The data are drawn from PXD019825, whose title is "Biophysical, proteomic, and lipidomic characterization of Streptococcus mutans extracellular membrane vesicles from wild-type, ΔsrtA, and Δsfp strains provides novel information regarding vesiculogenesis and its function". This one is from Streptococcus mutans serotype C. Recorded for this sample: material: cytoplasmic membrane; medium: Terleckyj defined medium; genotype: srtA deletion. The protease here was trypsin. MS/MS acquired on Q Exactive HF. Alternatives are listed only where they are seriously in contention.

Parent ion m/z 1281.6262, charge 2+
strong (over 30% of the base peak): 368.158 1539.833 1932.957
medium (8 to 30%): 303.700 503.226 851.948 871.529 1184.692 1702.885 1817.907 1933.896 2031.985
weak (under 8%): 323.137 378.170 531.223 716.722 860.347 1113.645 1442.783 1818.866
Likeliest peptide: GFYYVDDYPEEALELRQDLVK (0.99)
Mass error: +2.1 ppm
Matched intensity: 85%
Backbone bonds with an ion: 10 of 20
Observed mass: 2561.238 Da
Residues whose order the peaks leave open: G1-Y3, L13-E14, L15-K21
Explained peaks:
871.53 y7
1113.65 y9
1184.69 y10
1442.78 y12
1539.83 y13
1702.89 y14
851.95 y14 2+
1817.91 y15
1932.96 y16
2031.99 y17
368.16 b3
531.22 b4
860.35 b7
503.23 a4